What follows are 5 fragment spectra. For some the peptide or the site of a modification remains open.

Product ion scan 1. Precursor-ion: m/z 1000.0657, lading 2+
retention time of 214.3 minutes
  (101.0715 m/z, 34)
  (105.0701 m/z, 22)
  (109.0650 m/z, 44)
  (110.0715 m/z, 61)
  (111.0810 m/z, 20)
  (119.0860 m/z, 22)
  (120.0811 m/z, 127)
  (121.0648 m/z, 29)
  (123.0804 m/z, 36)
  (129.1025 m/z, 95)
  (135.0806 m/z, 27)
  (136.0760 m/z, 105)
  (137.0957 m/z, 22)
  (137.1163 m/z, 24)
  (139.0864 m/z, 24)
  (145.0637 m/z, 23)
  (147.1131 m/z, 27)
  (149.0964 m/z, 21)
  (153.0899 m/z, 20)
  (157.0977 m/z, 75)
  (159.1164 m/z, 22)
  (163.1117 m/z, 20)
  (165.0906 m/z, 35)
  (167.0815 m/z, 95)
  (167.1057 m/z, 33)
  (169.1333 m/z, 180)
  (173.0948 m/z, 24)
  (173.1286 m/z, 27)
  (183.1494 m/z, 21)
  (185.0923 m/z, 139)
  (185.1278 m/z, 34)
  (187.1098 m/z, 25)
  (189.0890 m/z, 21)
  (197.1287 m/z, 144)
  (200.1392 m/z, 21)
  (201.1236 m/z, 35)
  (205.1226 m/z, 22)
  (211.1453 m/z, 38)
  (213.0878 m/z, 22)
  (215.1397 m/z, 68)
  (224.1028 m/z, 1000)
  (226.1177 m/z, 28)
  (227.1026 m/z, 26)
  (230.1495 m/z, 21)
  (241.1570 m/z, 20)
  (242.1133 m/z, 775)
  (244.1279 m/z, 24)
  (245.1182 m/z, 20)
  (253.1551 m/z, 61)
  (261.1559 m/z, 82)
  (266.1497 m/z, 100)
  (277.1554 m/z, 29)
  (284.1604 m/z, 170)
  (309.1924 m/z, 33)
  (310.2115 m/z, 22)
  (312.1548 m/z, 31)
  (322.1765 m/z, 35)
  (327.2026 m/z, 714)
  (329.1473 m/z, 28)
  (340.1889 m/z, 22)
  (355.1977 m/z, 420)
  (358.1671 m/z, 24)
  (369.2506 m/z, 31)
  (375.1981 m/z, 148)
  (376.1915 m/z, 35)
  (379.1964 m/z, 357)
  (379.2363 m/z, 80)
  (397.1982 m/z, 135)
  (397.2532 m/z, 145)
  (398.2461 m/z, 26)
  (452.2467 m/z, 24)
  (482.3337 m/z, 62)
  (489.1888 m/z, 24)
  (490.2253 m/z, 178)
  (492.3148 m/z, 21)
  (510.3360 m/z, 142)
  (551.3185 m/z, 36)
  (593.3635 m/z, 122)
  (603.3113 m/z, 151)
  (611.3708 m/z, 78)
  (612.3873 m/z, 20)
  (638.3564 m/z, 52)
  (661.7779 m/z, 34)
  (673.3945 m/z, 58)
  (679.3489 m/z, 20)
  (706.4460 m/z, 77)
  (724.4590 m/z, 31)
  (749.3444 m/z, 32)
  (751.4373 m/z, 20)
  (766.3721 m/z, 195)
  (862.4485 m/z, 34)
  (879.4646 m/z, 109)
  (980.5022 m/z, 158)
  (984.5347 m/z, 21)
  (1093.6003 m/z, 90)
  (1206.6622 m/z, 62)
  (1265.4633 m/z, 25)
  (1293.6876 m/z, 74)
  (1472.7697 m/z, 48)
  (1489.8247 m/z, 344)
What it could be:
1. (+42.01)-LPSGLPVSLLTLYLDNNK, probability 0.99
Marked peaks: 224.1028 (internal PSG-H2O); 242.1133 (internal PSG); 355.1977 (internal PSGL); 379.1964 (b4-H2O+); 1489.8247 (y13+); 766.3721 (y6+); 490.2253 (y4+); 284.1604 (internal PVS); 980.5022 (y8+); 603.3113 (y5+); 375.1981 (y3+); 879.4646 (y7+); 136.0760 (imm Y); 266.1497 (internal PVS-H2O); 129.1025 (y1-H2O+); 1093.6003 (y9+); 261.1559 (y2+); 1293.6876 (y11+); 1206.6622 (y10+); 253.1551 (b2+); 638.3564 (y11-H2O++); 551.3185 (internal PSGLPV); 322.1765 (b3-H2O+); 749.3444 (y6-NH3+); 147.1131 (y1+); 358.1671 (y3-NH3+); 452.2467 (internal PSGLP); 244.1279 (y2-NH3+); 310.2115 (internal LPV); 340.1889 (b3+)

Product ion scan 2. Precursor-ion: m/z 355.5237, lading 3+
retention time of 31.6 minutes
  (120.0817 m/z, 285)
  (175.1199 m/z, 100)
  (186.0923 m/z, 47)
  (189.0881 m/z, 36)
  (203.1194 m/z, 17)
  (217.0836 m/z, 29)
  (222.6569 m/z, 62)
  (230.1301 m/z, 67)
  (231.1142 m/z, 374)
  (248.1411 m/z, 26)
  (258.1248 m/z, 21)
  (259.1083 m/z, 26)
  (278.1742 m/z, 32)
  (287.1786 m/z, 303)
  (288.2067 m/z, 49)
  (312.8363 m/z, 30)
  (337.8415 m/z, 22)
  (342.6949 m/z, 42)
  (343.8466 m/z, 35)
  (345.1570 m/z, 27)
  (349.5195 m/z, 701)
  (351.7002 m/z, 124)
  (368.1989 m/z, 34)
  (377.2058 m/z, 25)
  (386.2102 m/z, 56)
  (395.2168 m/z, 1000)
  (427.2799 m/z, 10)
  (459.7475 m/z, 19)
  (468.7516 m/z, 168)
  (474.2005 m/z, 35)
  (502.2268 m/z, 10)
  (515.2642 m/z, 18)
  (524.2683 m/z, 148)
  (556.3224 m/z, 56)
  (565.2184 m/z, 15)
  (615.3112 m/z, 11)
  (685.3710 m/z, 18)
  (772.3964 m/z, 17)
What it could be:
1. QFSEERIR, probability 0.99
Marked peaks: 395.2168 (y6++); 349.5195 (precursor-H2O+++); 287.1786 (y4++); 120.0817 (imm F); 468.7516 (y7++); 351.7002 (y5++); 175.1199 (y1+); 222.6569 (y3++); 556.3224 (y4-NH3+); 386.2102 (y6-H2O++); 288.2067 (y2+); 342.6949 (y5-H2O++); 189.0881 (internal SE-CO); 474.2005 (b4-H2O+); 278.1742 (y4-H2O++); 312.8363 (y7+++); 217.0836 (internal SE); 345.1570 (b3-H2O+); 259.1083 (b2-NH3+); 248.1411 (a2+); 258.1248 (b2-H2O+); 459.7475 (y7-H2O++); 685.3710 (y5-NH3+); 772.3964 (y6-NH3+); 427.2799 (y3-NH3+); 502.2268 (internal SEER)

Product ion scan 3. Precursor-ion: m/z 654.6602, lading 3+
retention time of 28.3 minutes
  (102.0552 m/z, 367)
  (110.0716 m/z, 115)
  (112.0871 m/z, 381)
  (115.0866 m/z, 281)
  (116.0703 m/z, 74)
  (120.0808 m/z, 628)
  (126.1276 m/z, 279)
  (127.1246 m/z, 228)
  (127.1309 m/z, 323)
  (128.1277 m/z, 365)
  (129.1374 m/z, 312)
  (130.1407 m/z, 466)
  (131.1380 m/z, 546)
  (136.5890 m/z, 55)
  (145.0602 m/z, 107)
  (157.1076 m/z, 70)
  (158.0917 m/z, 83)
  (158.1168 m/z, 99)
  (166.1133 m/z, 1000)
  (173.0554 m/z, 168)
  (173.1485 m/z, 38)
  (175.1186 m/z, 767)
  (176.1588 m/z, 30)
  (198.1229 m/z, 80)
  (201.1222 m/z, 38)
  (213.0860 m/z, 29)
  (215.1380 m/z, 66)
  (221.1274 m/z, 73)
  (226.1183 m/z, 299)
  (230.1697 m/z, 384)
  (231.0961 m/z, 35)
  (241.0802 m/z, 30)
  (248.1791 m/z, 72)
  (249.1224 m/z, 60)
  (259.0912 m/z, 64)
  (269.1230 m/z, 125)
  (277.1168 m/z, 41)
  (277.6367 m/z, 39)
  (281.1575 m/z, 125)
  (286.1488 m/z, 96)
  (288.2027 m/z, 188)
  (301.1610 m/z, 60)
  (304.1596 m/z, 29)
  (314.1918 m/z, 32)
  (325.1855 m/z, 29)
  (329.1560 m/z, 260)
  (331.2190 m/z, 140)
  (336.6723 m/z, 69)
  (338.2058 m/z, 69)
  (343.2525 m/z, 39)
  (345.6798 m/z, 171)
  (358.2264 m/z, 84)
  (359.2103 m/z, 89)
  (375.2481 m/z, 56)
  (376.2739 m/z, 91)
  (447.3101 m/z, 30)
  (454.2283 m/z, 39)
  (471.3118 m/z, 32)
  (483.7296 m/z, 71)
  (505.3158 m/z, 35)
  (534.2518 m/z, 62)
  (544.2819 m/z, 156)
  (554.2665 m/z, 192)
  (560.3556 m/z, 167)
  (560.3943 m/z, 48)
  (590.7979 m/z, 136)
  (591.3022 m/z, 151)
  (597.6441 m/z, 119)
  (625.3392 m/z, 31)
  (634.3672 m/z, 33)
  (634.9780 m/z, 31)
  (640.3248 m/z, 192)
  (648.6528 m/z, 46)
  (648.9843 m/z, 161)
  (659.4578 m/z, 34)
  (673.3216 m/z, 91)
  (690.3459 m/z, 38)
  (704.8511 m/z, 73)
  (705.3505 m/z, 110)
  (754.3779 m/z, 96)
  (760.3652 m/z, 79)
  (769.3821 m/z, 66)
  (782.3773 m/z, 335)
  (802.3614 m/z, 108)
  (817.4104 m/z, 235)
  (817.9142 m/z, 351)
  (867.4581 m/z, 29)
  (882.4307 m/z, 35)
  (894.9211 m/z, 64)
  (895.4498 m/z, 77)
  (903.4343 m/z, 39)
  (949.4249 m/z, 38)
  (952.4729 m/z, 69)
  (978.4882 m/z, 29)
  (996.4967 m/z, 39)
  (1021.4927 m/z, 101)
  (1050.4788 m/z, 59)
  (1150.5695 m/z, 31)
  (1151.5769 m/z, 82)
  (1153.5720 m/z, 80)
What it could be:
1. (+43.01)-ERPQVELTFEETERR, probability 0.99
Marked peaks: 166.1133 (y2++); 175.1186 (y1+); 120.0808 (imm F); 112.0871 (imm R-NH3); 102.0552 (imm E); 817.9142 (y13++ iso1); 782.3773 (b6+); 226.1183 (internal PQ); 329.1560 (b2+); 817.4104 (y13++); 554.2665 (b4+); 345.6798 (y5++); 173.0554 (b1+); 648.9843 (precursor-NH3+++); 544.2819 (y4-NH3+); 591.3022 (y9++ iso1); 331.2190 (y2+); 590.7979 (y9++); 269.1230 (b4-NH3++); 281.1575 (y4++); 705.3505 (y11++ iso1); 802.3614 (y6-NH3+); 145.0602 (a1+); 754.3779 (a6+); 286.1488 (internal ER); 673.3216 (y5-NH3+); 158.0917 (y1-NH3+); 198.1229 (internal PQ-CO); 760.3652 (y12-NH3++); 704.8511 (y11++); 221.1274 (internal TF-CO); 483.7296 (y7++); 157.1076 (y1-H2O+); 336.6723 (y5-H2O++); 215.1380 (internal LT); 259.0912 (internal EE); 534.2518 (y8++); 301.1610 (a2+); 249.1224 (internal TF); 1050.4788 (y8-NH3+); 648.6528 (precursor-H2O+++); 277.1168 (internal FE); 277.6367 (b4++); 454.2283 (internal PQVE); 949.4249 (y7-NH3+); 690.3459 (y5+); 231.0961 (internal ET); 314.1918 (y2-NH3+); 241.0802 (internal EE-H2O); 325.1855 (internal PQV); 978.4882 (b8-H2O+); 213.0860 (internal ET-H2O)

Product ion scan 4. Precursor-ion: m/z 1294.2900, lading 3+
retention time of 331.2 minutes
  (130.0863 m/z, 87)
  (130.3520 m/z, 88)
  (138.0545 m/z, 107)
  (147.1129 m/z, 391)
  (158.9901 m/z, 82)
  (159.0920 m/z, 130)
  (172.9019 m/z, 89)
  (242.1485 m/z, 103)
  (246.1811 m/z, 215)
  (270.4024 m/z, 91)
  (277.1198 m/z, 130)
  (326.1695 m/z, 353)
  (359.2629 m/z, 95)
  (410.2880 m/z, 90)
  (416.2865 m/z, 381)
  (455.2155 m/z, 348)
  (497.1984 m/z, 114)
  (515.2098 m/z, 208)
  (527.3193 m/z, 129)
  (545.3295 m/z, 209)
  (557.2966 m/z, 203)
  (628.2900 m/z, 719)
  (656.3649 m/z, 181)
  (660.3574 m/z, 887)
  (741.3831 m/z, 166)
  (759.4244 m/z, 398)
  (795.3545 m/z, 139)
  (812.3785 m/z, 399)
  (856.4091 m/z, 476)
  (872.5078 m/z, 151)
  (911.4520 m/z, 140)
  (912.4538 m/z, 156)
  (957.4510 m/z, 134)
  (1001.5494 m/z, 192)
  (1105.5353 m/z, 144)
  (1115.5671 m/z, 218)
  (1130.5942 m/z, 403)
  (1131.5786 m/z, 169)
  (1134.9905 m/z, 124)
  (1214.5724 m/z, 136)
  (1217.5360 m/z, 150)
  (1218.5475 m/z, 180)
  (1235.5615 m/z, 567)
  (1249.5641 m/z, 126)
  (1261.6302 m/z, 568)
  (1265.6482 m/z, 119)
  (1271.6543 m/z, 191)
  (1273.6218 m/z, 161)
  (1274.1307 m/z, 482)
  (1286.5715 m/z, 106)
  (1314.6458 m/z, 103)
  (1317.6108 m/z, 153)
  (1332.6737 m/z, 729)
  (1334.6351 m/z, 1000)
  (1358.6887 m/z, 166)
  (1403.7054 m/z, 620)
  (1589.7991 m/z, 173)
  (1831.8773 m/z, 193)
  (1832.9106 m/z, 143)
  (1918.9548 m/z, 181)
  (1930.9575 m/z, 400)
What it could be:
1. EFFPLDESGNVVPSDTNILDTWAAMEELVDEGLVK isolated at M+1, probability 0.50
2. EFFPLDESGNVVPSDTN(+0.98)ILDTWAAMEELVDEGLVK, probability 0.40
Marked peaks, assuming the first: 1334.6351 (b12+); 660.3574 (y6+); 1332.6737 (y12+); 628.2900 (internal PSDTNI); 1403.7054 (y13+); 1261.6302 (y11+); 1235.5615 (b11+); 1274.1307 (y23++ iso1); 1130.5942 (y10+); 759.4244 (y7+); 147.1129 (y1+); 416.2865 (y4+); 326.1695 (internal PLD); 455.2155 (internal PLDE); 246.1811 (y2+); 545.3295 (y5+); 515.2098 (internal PSDTN); 1001.5494 (y9+); 1918.9548 (y17+); 1218.5475 (b11-H2O+ iso1); 1589.7991 (y14+); 1273.6218 (y23++); 1317.6108 (b12-NH3+); 872.5078 (y8+); 1217.5360 (b11-H2O+); 159.0920 (imm W); 277.1198 (b2+); 527.3193 (y5-H2O+); 359.2629 (y3+); 130.0863 (y1-NH3+)

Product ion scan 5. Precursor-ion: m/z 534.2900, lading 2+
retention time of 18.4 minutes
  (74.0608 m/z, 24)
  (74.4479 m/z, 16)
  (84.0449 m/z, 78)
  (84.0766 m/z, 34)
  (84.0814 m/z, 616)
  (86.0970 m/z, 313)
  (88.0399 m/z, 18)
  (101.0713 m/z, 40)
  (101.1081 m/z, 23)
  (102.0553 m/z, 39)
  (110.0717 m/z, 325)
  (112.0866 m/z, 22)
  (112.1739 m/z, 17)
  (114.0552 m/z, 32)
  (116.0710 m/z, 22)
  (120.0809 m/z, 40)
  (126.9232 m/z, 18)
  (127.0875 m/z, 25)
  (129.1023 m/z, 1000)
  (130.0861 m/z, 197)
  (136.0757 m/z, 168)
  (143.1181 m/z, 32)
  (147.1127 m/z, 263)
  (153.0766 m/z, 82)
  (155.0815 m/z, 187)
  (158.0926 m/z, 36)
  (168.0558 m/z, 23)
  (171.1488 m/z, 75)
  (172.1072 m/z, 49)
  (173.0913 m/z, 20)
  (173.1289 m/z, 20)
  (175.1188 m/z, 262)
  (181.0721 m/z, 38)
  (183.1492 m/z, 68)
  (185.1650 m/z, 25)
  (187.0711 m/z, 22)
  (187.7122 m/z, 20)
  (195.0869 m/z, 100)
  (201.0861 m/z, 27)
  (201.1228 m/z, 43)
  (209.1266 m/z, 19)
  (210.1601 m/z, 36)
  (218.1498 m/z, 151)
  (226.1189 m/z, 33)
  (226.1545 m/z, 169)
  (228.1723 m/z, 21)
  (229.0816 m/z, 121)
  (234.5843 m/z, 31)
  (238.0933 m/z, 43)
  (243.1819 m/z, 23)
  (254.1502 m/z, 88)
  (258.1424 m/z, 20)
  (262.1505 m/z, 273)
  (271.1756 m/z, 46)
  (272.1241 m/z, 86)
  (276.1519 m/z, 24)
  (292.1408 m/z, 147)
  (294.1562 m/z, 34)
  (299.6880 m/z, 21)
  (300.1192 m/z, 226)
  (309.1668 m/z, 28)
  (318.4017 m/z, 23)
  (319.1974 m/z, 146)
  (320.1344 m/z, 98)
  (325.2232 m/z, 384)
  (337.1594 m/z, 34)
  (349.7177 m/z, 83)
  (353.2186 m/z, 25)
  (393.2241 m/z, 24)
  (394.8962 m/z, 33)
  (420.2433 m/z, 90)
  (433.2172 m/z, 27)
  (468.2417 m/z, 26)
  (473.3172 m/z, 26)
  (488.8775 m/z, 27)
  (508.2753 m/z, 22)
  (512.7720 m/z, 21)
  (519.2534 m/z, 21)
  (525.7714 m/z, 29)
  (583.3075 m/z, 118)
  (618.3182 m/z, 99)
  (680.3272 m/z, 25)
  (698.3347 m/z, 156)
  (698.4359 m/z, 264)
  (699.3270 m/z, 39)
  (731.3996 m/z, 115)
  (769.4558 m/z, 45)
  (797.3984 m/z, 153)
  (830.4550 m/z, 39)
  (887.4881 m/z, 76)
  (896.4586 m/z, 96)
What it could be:
1. (+43.01)-KVVDYTTAK, probability 0.99
Marked peaks: 129.1023 (y1-H2O+); 84.0814 (imm K-NH3); 147.1127 (y1+); 130.0861 (y1-NH3+); 136.0757 (imm Y); 698.3347 (y6+); 797.3984 (y7+); 218.1498 (y2+); 319.1974 (y3+); 583.3075 (y5+); 896.4586 (y8+); 420.2433 (y4+); 254.1502 (b2-NH3+); 172.1072 (b1+); 271.1756 (b2+); 201.1228 (y2-NH3+); 525.7714 (precursor-NH3++); 468.2417 (b4-NH3+); 680.3272 (y6-H2O+); 353.2186 (b3-NH3+); 74.0608 (imm T); 243.1819 (a2+); 101.1081 (imm K); 88.0399 (imm D)

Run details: The analysed material came from Homo sapiens. The sample was digested using trypsin. Peptides were fragmented with HCD.